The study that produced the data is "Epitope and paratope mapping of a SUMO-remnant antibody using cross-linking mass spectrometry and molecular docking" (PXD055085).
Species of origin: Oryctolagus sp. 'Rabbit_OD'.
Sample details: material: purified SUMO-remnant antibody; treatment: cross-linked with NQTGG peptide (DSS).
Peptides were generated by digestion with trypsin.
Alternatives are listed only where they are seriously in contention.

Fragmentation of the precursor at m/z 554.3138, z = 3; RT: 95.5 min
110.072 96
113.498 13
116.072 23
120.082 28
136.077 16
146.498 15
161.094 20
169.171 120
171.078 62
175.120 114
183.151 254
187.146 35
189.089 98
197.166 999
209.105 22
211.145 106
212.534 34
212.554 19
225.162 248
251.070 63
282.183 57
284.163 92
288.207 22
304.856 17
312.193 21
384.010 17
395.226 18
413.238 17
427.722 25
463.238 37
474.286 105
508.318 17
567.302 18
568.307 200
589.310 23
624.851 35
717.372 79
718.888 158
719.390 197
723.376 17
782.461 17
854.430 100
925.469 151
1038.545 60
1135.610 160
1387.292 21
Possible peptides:
  [+26.0157]-VVSTLPIAHQDWLR | 80%
  another sequence or form | 20%
Precursor neutral mass: 1659.920 Da
Marked peaks: 110.072: imm(H), 161.094: int(ST-CO), 171.078: int(ST-H2O), 175.120: y1, 183.151: int(LP-CO), 189.089: int(ST), 197.166: a2, 209.105: int(AH), 211.145: int(LP), 225.162: b2, 282.183: int(PIA), 288.207: y2, 312.193: b3, 395.226: b4-H2O, 413.238: b4, 427.722: y6++, 463.238: y7++, 474.286: y3, 508.318: b5-H2O, 568.307: y9++, 589.310: y4, 624.851: y10++, 717.372: y5, 718.888: y12++, 719.390: y12++ isotope, 854.430: y6, 925.469: y7, 1038.545: y8, 1135.610: y9